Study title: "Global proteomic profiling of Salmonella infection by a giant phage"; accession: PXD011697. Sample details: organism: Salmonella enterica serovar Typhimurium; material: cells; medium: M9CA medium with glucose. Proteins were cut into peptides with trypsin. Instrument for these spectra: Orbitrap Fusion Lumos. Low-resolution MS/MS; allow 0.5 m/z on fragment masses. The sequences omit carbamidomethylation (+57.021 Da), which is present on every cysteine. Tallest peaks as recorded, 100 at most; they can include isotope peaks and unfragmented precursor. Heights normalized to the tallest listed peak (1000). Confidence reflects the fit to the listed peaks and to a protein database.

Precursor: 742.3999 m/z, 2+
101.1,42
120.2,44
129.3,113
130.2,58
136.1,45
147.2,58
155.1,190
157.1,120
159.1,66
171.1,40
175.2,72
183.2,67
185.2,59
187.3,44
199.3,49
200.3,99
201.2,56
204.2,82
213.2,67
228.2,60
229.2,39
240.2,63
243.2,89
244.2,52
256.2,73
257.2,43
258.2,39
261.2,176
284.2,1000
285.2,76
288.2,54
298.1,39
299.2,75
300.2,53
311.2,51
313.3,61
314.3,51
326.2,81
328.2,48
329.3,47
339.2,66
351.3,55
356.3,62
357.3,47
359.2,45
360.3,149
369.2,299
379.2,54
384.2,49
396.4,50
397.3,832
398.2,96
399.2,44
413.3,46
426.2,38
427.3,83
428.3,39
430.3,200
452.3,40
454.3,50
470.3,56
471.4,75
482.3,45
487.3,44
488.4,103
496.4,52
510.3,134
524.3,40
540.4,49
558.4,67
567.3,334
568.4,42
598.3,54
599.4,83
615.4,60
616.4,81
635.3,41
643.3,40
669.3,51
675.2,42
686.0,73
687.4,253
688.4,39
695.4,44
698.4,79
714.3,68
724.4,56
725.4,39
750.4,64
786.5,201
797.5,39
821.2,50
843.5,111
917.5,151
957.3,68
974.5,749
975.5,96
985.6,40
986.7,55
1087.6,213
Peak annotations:
147.2: y1 +K
204.2: y2 +G
261.2: y3 +G
360.3: y4 +V
488.4: y5 +Q
616.4: y6 +Q
687.4: y7 +A
786.5: y8 +V
917.5: y9 +M
974.5: y10 +G
1087.6: y11 +I
155.1: b2 +(+26.02)-AG
284.2: b3 +E
397.3: b4 +L
510.3: b5 +I
567.3: b6 +G
698.4: b7 +M
797.5: b8 +V
243.2: y3-H2O
470.3: y5-H2O
599.4: y6-NH3
379.2: b4-H2O
256.2: a3
369.2: a4
482.3: a5
398.2: b4 isotope
568.4: b6 isotope
688.4: y7 isotope
975.5: y10 isotope
Rank 1: (+26.02)-AGELIGMVAQQVGGK
Estimated confidence: 0.90
PTMs: an acetaldehyde adduct on the N-terminus
Explained intensity: 58%
Bond coverage: 13 of 14
Measured neutral mass: 1482.785 Da
Residues whose order the peaks leave open: A1-G2